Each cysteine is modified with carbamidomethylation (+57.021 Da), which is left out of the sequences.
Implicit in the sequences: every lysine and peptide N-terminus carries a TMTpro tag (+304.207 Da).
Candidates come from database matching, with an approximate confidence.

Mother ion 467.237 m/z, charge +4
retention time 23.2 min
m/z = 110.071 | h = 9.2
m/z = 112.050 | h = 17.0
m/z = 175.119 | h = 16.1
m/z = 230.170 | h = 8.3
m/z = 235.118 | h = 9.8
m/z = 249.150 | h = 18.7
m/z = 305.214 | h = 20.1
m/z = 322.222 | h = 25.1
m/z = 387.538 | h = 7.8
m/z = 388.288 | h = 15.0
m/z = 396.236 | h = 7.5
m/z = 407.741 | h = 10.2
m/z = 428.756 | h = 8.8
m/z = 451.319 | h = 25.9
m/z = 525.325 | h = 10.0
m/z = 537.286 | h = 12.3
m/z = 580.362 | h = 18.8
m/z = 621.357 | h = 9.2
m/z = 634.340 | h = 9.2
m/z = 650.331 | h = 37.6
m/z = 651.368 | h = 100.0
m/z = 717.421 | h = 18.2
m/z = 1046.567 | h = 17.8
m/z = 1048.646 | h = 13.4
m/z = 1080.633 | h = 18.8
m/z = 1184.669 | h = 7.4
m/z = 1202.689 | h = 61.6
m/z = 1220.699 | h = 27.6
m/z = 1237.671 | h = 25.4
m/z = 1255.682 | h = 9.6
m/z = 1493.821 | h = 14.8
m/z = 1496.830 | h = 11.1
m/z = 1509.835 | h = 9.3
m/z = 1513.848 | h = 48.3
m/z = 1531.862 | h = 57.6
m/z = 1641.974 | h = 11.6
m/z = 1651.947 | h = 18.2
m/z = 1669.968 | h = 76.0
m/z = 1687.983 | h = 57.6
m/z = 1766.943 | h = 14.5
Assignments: y(1) +K (451.319), y(2) +E (580.362), y(3) +H (717.421), y(4)^2 +P (407.741), immonium H (110.071), tag ion (305.214)
Best match: T[Phospho]RSRS[Phospho]PHEK
Match confidence: 45%
Lower-ranked matches: TRS[Phospho]RS[Phospho]PHEK, 35%; T[Phospho]RS[Phospho]RSPHEK, 10%
The doubt is over which residue is modified.
From protein: Splicing factor, suppressor of white-apricot homolog (Sfswap, Q3USH5) | Position in protein: 839-847 | Organism: Mus musculus | Neutral mass: 1864.919 Da

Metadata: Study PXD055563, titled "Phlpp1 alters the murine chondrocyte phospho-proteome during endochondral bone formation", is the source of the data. The sample was obtained from Mus musculus. The sample: material: chondrocytes; extract: phosphopeptide enriched (Fe-NTA); fraction: 04. Proteins were subjected to digestion with trypsin. Analysis was carried out on Orbitrap Fusion Lumos.